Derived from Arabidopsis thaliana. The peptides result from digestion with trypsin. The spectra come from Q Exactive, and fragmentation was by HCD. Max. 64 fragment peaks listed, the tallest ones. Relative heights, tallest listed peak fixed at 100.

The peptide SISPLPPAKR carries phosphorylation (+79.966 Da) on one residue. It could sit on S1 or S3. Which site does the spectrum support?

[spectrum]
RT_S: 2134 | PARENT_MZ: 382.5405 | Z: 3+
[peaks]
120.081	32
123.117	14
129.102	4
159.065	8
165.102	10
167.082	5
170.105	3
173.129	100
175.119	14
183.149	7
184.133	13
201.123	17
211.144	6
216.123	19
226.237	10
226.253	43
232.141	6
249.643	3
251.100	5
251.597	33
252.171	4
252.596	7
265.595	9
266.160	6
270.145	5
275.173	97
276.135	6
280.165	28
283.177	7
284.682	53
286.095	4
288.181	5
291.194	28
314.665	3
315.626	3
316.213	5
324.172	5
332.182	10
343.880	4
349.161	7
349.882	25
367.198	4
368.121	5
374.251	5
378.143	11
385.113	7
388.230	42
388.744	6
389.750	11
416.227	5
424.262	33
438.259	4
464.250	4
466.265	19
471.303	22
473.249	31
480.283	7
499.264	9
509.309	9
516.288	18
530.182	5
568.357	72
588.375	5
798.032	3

The modification is on S3: SIS(ph)PLPPAKR. The assignment to S3 agrees with b2 at 201.123 and y8^2+ at 473.249, while the assignment to S1 does not.

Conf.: 99%
Peak labels:
173.129 → a2
175.119 → y1
183.149 → int. PL-28
201.123 → b2
211.144 → int. PL
270.145 → b3-98
284.682 → y5^2+
349.882 → p-98^3+
367.198 → b4-98
368.121 → b3
374.251 → y3
378.143 → int. IS(ph)P
389.750 → y7^2+
424.262 → y8-98^2+
471.303 → y4
473.249 → y8^2+
480.283 → b5-98
568.357 → y5